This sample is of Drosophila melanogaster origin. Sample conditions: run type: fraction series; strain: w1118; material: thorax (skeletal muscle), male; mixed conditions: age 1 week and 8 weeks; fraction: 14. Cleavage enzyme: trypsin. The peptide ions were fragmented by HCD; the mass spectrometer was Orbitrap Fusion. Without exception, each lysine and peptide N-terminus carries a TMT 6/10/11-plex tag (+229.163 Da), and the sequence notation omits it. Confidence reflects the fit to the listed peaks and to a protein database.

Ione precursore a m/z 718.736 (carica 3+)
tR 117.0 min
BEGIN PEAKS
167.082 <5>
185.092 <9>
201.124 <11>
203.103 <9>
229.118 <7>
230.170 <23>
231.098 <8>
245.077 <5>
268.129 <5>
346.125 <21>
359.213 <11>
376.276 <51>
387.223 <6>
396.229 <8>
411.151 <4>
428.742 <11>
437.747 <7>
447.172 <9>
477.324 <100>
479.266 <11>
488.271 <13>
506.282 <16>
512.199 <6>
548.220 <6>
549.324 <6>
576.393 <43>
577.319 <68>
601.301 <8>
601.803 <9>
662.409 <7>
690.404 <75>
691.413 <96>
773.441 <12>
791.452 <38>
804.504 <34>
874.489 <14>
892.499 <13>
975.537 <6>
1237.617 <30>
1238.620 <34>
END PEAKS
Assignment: EFAITTTEDILDVTK
How sure: secure, 99%
Formula: C91[13C]8H162N18[15N]2O32
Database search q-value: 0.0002
Protein: Titin (sls, Q9I7U4)
Protein's organism: Drosophila melanogaster
Residues whose order the peaks leave open: T7-D9
Fragment annotation:
376.276 y1
477.324 y2
576.393 y3
691.413 y4
804.504 y5
359.213 b1
506.282 b2
577.319 b3
690.404 b4
791.452 b5
892.499 b6
1237.617 b9
488.271 b2-H2O
773.441 b5-H2O
874.489 b6-H2O
975.537 b7-H2O
549.324 a3
662.409 a4
185.092 internal TT-H2O
201.124 internal VT
203.103 internal TT
229.118 internal DI
231.098 internal TE
245.077 internal ED
346.125 internal TED
387.223 internal AITT
447.172 internal TTED
230.170 cleaved tag
1238.620 b9 isotope